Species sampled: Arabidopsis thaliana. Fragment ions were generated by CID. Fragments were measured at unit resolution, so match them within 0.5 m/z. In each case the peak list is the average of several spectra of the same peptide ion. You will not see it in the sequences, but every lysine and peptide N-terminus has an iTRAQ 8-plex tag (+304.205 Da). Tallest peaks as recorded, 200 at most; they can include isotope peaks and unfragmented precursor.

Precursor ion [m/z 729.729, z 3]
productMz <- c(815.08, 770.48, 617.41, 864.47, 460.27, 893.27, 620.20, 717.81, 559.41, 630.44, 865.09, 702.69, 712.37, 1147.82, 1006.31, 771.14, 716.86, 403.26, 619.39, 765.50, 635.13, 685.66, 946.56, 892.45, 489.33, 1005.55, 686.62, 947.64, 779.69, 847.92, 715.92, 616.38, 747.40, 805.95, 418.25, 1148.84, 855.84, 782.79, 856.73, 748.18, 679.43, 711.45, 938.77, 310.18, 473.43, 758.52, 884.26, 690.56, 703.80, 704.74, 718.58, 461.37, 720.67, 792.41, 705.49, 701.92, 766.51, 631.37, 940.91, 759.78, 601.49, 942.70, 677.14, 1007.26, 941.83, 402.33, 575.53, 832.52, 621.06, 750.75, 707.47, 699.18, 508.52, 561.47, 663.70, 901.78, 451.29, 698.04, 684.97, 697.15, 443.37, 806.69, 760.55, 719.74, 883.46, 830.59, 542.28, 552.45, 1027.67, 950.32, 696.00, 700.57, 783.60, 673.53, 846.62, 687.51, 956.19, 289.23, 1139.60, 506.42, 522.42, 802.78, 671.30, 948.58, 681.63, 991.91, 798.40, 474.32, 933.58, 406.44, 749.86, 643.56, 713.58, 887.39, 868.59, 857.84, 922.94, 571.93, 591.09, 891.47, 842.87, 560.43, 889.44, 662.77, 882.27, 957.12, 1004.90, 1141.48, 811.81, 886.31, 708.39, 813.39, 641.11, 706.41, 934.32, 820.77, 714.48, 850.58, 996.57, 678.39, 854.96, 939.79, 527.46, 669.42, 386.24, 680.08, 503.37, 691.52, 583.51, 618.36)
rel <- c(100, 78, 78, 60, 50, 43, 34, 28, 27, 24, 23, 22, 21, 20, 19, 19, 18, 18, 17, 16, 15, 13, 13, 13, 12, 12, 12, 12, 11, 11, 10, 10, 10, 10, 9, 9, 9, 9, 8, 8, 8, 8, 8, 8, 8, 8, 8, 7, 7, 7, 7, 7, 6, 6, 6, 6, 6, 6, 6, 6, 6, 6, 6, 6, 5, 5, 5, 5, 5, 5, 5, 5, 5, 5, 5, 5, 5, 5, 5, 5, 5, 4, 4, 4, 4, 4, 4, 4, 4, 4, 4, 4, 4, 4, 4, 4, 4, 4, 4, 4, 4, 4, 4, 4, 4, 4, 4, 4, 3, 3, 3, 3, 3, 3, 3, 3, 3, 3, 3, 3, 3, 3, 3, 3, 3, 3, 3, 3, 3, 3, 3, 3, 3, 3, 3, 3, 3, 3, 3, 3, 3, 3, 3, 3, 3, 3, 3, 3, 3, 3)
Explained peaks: y2 at 289.23; y3 at 403.26; y4 at 460.27; y5 at 559.41; y6 at 630.44; y8 at 830.59; b2 at 503.37; b3 at 616.38; b5 at 850.58; b8 at 1139.60; b10^2 at 679.43; b13^2 at 815.08; b14^2 at 864.47; b15^2 at 893.27; y7-NH3 at 712.37; b9-H2O^2 at 635.13; b12-H2O^2 at 770.48; b12^2 or b4 at 779.69; y4 13C at 461.37; y5 13C at 560.43; y6 13C at 631.37
Rank 1: TPIYATTSFATVAVGNNR
Confidence in the match: high, 90%
Mods: only the fixed ones
Formula: C90[13C]7H155N26[15N]O30
Explained intensity: 35%
Protein: Photosynthetic NDH subunit of lumenal location 1, chloroplastic (PNSL1, O80634)
Organism: Arabidopsis thaliana
Residues whose order the peaks leave open: T1-P2, Y4-A5, T6-S8, F9-A10, T11-V12, N17-R18